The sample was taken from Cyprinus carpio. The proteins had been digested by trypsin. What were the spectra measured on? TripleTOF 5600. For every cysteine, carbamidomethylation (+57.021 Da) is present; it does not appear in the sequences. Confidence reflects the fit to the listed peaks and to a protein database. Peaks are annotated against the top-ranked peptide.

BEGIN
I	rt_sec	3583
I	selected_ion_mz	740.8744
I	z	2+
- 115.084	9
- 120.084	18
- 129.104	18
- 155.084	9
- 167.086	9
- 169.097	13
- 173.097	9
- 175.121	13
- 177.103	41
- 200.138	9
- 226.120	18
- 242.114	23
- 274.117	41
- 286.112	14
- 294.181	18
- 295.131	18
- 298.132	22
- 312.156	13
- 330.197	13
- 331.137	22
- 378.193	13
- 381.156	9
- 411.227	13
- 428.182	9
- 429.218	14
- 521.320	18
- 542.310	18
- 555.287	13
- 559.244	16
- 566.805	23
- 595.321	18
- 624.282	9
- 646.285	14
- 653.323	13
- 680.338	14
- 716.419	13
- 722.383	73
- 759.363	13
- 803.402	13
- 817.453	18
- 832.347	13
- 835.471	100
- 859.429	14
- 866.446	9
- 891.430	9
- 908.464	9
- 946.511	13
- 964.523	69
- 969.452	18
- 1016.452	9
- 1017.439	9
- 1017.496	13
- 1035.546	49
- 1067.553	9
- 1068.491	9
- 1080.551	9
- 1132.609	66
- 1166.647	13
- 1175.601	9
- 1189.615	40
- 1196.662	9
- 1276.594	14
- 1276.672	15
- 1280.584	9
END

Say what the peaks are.
y7 at 835.471; y6 at 722.383; y8 at 964.523; y10 at 1132.609; y9 at 1035.546; a2 at 177.103; b3-H2O at 274.117; y11 at 1189.615; y10++ at 566.805; SGP internal at 242.114; b4-H2O at 331.137; y1-H2O at 129.104; y2 at 294.181; y11++ at 595.321; GPA internal at 226.120; y7-H2O at 817.453; y12 at 1276.672; b7 at 646.285; PA internal at 169.097; PAEL internal at 411.227; b8 at 759.363; y8-H2O at 946.511; GP internal at 155.084

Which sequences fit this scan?
GFSGPAELSNNIFK
Est. probability: 99%

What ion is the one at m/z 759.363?
The peak at m/z 759.363 is b8: the first 8 residues (GFSGPAEL), charge 1+.

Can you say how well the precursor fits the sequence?
The m/z should be 740.8752 in theory, so the error is -1.0 ppm.

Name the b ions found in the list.
b7 and b8.

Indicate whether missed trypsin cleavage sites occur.
Missed sites: 0.